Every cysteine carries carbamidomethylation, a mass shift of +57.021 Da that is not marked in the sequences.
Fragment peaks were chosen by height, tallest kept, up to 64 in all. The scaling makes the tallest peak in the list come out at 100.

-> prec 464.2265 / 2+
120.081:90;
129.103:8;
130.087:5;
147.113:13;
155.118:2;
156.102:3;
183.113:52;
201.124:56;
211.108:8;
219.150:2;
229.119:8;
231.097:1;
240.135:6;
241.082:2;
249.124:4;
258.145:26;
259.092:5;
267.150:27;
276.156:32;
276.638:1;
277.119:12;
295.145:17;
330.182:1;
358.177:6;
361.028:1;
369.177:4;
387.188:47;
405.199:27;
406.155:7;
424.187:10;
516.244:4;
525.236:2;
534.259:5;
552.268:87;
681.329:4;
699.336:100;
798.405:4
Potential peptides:
1) EVFFEEK (prob. 99%)
Mods: none | Molecular formula: C44H62N8O14 | Theoretical neutral mass: 926.4385 Da | Precursor mass error: -0.1 ppm | Intensity explained: 88% | Bond coverage: 6 of 6 | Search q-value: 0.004 | Precursor neutral mass: 926.438 Da
What each peak is: imm F (120.081), y1-H2O (129.103), y1-NH3 (130.087), y1 (147.113), a2 (201.124), b2-H2O (211.108), b2 (229.119), int EE-CO (231.097), int EE-H2O (241.082), int FE-CO (249.124), y2-H2O (258.145), int EE (259.092), int FF-CO (267.150), y2 (276.156), y4²⁺ (276.638), int FE (277.119), int FF (295.145), b3-H2O (358.177), y3-H2O (387.188), y3 (405.199), int FFE (424.187), y4-H2O (534.259), y4 (552.268), y5-H2O (681.329), y5 (699.336), y6 (798.405)

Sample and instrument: The study covers Spodoptera frugiperda and Trichoplusia ni. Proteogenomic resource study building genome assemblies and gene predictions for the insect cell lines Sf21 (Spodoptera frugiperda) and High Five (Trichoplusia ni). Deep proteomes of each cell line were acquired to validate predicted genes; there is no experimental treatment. Experimental condition: strain: High Five; material: cells; extract: tryptic peptides, high pH reversed-phase prefractionated; method: MaxQuant Andromeda peak list, HCD FTMS. Protease for the digest: trypsin. Where isotope peaks gave a fragment's charge, it was converted to its singly charged m/z.